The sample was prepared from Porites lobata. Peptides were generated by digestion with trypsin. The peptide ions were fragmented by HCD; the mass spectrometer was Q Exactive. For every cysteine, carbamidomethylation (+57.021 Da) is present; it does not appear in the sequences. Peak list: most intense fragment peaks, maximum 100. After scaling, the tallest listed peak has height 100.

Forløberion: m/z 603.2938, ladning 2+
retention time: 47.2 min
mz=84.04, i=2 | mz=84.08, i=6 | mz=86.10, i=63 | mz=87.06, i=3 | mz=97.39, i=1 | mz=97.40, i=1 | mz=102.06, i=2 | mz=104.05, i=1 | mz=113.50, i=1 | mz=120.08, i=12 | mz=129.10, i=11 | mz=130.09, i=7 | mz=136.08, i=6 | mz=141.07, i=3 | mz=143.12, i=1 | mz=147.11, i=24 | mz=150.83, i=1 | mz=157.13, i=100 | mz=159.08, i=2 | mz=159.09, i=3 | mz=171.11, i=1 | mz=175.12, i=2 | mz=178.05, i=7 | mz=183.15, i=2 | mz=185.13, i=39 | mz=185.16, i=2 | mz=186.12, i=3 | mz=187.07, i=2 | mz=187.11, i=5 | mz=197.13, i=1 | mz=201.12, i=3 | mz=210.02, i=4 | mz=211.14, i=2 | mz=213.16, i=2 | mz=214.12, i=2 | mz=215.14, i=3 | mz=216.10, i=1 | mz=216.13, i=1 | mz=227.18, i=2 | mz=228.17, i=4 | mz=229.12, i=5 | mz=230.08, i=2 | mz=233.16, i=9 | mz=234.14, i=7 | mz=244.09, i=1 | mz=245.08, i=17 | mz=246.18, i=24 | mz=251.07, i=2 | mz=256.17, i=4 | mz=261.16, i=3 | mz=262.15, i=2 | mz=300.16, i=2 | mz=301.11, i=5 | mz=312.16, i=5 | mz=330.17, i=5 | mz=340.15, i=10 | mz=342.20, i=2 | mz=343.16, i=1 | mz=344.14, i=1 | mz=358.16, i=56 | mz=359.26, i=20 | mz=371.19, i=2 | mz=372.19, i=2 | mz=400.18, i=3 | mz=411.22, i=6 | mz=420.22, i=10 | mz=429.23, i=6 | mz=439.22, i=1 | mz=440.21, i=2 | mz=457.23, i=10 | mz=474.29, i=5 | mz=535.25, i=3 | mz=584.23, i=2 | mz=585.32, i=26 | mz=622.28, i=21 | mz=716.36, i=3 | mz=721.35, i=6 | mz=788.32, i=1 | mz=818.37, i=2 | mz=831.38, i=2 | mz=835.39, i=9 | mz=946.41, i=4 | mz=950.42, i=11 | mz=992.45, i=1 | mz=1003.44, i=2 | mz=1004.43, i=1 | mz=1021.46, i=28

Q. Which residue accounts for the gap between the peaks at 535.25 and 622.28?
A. Taking the difference yields 87.03, in agreement with serine (S), residue mass 87.03.

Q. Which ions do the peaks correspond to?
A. 147.11 is y1 +K, 234.14 is y2 +S, 420.22 is y3 +W, 535.25 is y4 +D, 622.28 is y5 +S, 721.35 is y6 +V, 835.39 is y7 +N, 950.42 is y8 +D, 1021.46 is y9 +A, 185.13 is b2 +AI, 256.17 is b3 +A, 371.19 is b4 +D, 129.10 is y1-H2O, 130.09 is y1-NH3, 216.13 is y2-H2O, 818.37 is y7-NH3, 1003.44 is y9-H2O, 1004.43 is y9-NH3, 157.13 is a2, 228.17 is a3, 159.08 is AD-CO internal, 186.12 is NV-CO internal, 187.07 is AD internal, 187.11 is VS internal, 214.12 is NV internal, 230.08 is DN internal, 300.16 is IAD internal, 301.11 is ADN internal, 400.18 is ADNV internal, 84.08 is imm(K-NH3), 86.10 is imm(L/I), 87.06 is imm(N), 159.09 is imm(W)

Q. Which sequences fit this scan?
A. AIADNVSDWSK
Est. probability: 99%

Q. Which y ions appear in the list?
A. y1, y2, y3, y4, y5, y6, y7, y8 and y9.

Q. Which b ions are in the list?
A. b2, b3 and b4.